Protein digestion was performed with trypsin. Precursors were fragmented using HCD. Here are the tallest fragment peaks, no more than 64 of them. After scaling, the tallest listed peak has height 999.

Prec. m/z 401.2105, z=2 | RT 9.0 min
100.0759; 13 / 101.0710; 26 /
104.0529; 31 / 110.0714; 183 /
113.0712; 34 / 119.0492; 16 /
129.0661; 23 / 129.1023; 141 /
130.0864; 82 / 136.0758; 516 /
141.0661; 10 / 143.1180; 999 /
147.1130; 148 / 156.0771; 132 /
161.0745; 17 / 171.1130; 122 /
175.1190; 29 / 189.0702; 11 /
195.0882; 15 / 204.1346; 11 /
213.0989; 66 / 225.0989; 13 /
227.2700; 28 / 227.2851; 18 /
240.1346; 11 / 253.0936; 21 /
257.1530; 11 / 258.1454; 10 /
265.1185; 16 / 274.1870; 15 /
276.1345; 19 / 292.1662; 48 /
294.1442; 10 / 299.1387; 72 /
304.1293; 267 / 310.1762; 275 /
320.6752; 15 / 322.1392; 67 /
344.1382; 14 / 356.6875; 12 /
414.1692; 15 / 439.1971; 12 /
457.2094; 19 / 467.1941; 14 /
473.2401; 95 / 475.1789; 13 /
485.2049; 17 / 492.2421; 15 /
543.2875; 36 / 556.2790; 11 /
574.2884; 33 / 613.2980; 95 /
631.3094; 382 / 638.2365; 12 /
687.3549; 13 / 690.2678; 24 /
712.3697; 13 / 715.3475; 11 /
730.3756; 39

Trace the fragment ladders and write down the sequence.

Given a precursor m/z of 401.2105 and a charge of 2+, the neutral mass equals 800.406 Da.

y ladder (C-terminus first), start = water + proton (19.018):
y1 147.1130: +128.0952 = K
y2 310.1762: +163.0632 = Y
y3 473.2401: +163.0639 = Y
y4 574.2884: +101.0483 = T
y5 631.3094: +57.0210 = G
y6 730.3756: +99.0662 = V
Delta mass, final y ion to intact peptide (MH+): 71.04 = A

b ions in order from the N-terminus, measured from a proton (1.007):
b2 171.1130: +170.1057 = possibly A + V, or G + L/I (order not shown)
b? 492.2421: +321.1291 = unidentified residues
Subtract the last b ion from the whole peptide (MH+, less water): 291.16 = possibly K + Y (order not shown)

Spectrum assigned to AVGTYYK (calc. 800.407 Da).

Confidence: high
Peaks accounted for:
y1-H2O	129.1023
y1-NH3	130.0864
imm. Y	136.0758
a2	143.1180
y1	147.1130
b2	171.1130
int VGT-H2O	240.1346
int VGT	258.1454
int TY	265.1185
y2-H2O	292.1662
int GTY-H2O	304.1293
y2	310.1762
int GTY	322.1392
y6-H2O(2+)	356.6875
y3	473.2401
int GTYY	485.2049
b5	492.2421
y4-H2O	556.2790
y4	574.2884
y5-H2O	613.2980
y5	631.3094
y6-H2O	712.3697
y6	730.3756